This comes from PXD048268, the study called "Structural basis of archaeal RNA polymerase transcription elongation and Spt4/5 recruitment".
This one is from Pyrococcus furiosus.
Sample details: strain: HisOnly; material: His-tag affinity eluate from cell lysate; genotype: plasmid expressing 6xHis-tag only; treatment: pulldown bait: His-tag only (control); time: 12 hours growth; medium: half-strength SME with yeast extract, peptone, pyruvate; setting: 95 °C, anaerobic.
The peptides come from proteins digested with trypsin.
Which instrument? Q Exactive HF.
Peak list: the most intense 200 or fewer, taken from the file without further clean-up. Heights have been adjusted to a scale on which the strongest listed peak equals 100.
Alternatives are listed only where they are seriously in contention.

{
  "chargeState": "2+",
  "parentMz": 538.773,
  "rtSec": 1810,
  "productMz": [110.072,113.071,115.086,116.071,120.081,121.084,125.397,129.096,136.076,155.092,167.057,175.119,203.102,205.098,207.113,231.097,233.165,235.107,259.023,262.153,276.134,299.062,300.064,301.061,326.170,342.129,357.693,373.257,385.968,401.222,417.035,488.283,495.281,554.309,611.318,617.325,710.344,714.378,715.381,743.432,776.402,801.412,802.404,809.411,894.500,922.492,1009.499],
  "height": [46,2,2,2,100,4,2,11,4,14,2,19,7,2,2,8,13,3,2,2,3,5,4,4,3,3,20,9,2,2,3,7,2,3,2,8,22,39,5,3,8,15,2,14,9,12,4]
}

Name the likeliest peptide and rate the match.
{"AGFSPEDVVR": "99%"}

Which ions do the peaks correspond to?
120.081 = immonium F | 714.378 = y6 | 357.693 = y6²⁺ | 175.119 = y1 | 801.412 = y7 | 373.257 = y3 | 617.325 = y5 | 488.283 = y4 | 715.381 = y6 13C | 121.084 = immonium F 13C | 276.134 = b3 | 235.107 = int. FS | 342.129 = int. PED | 207.113 = int. FS-CO | 205.098 = int. GF

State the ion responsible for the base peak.
That's immonium F at m/z 120.081, in other words the immonium ion of phenylalanine.

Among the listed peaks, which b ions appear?
b3.